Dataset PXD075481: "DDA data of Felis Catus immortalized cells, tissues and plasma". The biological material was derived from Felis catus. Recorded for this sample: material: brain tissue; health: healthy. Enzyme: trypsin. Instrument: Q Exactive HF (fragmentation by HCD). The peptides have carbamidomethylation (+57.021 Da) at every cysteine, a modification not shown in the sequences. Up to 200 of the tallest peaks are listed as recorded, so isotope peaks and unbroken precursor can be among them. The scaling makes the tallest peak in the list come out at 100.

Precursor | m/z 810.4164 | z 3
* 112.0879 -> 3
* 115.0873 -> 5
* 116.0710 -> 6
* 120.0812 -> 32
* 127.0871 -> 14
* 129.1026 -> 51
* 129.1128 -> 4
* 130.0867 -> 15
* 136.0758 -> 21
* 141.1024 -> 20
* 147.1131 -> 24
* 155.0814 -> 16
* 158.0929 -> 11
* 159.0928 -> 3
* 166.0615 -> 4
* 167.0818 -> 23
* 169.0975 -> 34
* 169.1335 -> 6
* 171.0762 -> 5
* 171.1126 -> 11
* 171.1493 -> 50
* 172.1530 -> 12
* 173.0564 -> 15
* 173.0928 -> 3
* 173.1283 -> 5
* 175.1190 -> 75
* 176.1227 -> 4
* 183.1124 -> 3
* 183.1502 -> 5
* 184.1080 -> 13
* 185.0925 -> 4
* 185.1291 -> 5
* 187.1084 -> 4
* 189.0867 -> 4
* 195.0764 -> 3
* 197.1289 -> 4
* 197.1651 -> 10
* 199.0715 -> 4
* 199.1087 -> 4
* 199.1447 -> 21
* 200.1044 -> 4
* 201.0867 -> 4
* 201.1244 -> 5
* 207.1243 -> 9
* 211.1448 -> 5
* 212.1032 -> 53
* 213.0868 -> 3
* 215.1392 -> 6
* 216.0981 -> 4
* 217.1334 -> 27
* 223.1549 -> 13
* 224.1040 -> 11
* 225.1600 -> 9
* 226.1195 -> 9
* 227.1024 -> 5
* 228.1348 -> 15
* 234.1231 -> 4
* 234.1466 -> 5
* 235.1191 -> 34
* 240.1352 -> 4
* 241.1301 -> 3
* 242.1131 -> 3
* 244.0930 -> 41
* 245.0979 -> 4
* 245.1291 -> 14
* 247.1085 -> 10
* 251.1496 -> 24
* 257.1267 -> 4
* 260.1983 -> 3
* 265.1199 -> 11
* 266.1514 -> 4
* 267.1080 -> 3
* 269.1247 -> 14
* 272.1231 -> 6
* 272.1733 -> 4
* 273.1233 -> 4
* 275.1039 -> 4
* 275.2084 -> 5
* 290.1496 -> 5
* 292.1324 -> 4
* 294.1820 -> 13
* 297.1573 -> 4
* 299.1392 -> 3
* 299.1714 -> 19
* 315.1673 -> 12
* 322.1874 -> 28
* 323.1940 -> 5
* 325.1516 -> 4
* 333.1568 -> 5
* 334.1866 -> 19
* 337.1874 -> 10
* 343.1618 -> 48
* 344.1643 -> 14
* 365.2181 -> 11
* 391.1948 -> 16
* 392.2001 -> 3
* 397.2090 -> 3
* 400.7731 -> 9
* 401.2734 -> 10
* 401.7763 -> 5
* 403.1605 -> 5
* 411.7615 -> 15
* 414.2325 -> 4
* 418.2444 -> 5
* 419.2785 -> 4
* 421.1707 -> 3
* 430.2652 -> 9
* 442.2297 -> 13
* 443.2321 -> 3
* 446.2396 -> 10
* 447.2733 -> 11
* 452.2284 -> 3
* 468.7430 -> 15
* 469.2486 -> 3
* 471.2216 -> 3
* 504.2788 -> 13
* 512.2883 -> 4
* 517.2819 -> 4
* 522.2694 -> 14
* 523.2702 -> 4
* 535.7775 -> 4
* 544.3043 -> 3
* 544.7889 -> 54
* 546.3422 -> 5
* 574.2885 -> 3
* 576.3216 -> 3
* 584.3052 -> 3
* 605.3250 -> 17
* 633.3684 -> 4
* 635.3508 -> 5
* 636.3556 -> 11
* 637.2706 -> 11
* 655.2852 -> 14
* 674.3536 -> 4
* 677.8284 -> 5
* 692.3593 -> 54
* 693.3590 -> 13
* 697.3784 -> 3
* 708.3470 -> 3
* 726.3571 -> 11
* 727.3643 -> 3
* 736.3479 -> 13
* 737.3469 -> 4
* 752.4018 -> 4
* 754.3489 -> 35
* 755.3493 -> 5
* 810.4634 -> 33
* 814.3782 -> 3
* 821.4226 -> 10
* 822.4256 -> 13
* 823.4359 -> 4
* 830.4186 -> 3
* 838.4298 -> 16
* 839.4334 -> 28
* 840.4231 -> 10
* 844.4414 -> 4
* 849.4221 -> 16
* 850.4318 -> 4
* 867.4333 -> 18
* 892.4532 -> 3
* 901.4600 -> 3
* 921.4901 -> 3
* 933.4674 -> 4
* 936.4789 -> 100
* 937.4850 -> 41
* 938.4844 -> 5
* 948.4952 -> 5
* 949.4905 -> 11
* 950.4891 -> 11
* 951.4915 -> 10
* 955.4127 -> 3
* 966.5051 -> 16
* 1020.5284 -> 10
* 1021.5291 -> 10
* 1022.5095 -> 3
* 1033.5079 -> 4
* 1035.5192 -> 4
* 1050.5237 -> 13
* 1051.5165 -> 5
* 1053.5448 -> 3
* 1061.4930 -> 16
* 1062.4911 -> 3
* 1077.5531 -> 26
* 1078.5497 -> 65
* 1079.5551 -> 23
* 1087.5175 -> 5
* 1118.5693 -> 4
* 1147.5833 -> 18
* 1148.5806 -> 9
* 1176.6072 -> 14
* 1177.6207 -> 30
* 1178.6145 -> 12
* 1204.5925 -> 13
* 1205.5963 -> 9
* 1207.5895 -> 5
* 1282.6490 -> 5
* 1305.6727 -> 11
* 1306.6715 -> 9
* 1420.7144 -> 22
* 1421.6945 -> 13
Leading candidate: EYQPHVIVSTAGPNPFSTLTDR
ID confidence: 0.99
Formula: C108H165N29O35
Source protein: Class II aldolase/adducin N-terminal domain-containing protein (ADD1, A0ABI7ZVS1)
Protein positions: 580-601
Neutral mass: 2428.227 Da
Fragment matches: 112.0879 -> immonium R-NH3; 120.0812 -> immonium F; 129.1128 -> immonium R; 136.0758 -> immonium Y; 158.0929 -> y1-NH3; 175.1190 -> y1; 176.1227 -> y1 13C; 226.1195 -> internal-AGP; 265.1199 -> a2; 269.1247 -> internal-GPN; 275.1039 -> b2-H2O; 290.1496 -> y2; 334.1866 -> internal-PHV; 391.1948 -> y3; 392.2001 -> y3 13C; 403.1605 -> b3-H2O; 421.1707 -> b3; 447.2733 -> internal-PHVI; 468.7430 -> y8²⁺; 469.2486 -> y8²⁺ 13C; 504.2788 -> y4; 546.3422 -> internal-PHVIV; 574.2885 -> y10²⁺; 605.3250 -> y5; 633.3684 -> internal-PHVIVS; 637.2706 -> b5-H2O; 655.2852 -> b5; 674.3536 -> y6-H2O; 692.3593 -> y6; 693.3590 -> y6 13C; 726.3571 -> a6; 727.3643 -> a6 13C; 736.3479 -> b6-H2O; 737.3469 -> b6-H2O 13C; 754.3489 -> b6; 755.3493 -> b6 13C; 821.4226 -> y7-H2O; 838.4298 -> y16²⁺; 839.4334 -> y7; 849.4221 -> b7-H2O; 850.4318 -> b7-H2O 13C; 867.4333 -> b7; 936.4789 -> y8; 937.4850 -> y8 13C; 938.4844 -> y8 13C2; 948.4952 -> b8-H2O; 949.4905 -> b8-NH3; 950.4891 -> b8-NH3 13C; 951.4915 -> b8-NH3 13C2; 966.5051 -> b8; 1033.5079 -> y9-NH3; 1035.5192 -> b9-H2O; 1050.5237 -> y9; 1053.5448 -> b9; 1147.5833 -> y10; 1148.5806 -> y10 13C; 1204.5925 -> y11; 1205.5963 -> y11 13C; 1282.6490 -> b12